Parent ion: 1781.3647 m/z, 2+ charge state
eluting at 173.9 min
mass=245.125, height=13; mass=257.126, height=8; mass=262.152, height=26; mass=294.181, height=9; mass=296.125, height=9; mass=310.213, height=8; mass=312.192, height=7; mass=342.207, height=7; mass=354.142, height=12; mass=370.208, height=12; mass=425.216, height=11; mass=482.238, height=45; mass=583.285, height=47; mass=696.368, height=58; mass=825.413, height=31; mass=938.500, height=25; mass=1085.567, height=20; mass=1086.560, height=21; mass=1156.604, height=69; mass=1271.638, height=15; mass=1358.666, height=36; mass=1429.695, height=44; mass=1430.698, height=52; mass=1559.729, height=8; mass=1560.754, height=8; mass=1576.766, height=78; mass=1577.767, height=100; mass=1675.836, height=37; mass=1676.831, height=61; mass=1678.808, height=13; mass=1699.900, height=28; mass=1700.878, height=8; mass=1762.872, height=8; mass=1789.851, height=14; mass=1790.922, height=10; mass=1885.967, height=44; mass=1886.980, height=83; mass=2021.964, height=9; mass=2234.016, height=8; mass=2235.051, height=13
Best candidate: QQNFC(+57.02)ISDPTLPDC(+57.02)PIVFASDAFLELTGYSR (very likely, 90%)
Mods: carbamidomethylation on C5 and carbamidomethylation on C14
Formula: C158H237N39O51S2
Calculated monoisotopic mass: 3560.6592 Da
Precursor error: +15.6 ppm
Explained intensity: 87%
Protein's organism: Chlamydomonas reinhardtii
Observed mass: 3560.715 Da
Annotation: 262.15 is y(2), 425.22 is y(3), 482.24 is y(4), 583.29 is y(5), 696.37 is y(6), 825.41 is y(7), 938.50 is y(8), 1085.57 is y(9), 1156.60 is y(10), 1271.64 is y(11), 1358.67 is y(12), 1429.70 is y(13), 1576.77 is y(14), 1675.84 is y(15), 1885.97 is y(17), 257.13 is b(2), 245.13 is y(2)-17, 1559.73 is y(14)-17, 354.14 is b(3)-17, 294.18 is PTL-18 internal, 310.21 is PIV internal, 312.19 is PTL internal, 1086.56 is y(9) iso1, 1430.70 is y(13) iso1, 1577.77 is y(14) iso1, 1676.83 is y(15) iso1, 1886.98 is y(17) iso1

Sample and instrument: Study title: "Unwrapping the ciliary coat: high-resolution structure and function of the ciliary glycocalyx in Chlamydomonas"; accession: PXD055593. The material is from Chlamydomonas reinhardtii. Isolated cilia lysed in Tris/SDS buffer with sonication, 60 µg protein digested with trypsin and desalted; nano-LC on a 50 cm C18 column, Q Exactive HF, in-source collision-induced dissociation MS/MS for N-glycopeptide identification. The sample: strain: M32; genotype: wild type; material: isolated cilia. Protein digestion was performed with trypsin. The measurements used Q Exactive HF as the mass spectrometer and HCD for fragmentation.